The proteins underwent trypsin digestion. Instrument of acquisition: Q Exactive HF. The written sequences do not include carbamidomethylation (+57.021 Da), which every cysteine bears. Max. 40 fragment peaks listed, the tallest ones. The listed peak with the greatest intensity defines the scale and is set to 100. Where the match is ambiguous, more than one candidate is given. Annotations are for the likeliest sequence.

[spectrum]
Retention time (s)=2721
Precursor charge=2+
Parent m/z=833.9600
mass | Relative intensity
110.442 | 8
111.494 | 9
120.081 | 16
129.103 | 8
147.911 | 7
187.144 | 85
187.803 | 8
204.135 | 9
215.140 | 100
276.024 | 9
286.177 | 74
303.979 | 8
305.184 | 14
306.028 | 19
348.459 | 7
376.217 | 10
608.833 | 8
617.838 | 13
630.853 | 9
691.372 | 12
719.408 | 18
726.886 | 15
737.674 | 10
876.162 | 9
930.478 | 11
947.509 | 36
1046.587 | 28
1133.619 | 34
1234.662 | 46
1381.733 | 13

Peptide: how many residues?
Its length is 16 residues.

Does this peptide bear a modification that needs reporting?
The answer is no.

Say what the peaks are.
204.135 y2, 305.184 y3, 376.217 y4, 719.408 y7, 947.509 y9, 1046.587 y10, 1133.619 y11, 1234.662 y12, 617.838 y12^2+, 1381.733 y13, 691.372 y13^2+, 726.886 y14^2+, 215.140 b2, 286.177 b3, 129.103 y1-H2O, 608.833 y12-H2O^2+, 187.144 a2, 120.081 F immonium

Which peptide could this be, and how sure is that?
TLAFTSVDLTNKATGK
Probability correct: 90%

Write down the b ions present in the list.
b2 and b3.

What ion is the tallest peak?
m/z 215.140 = b2; the first 2 residues (TL), charge 1+.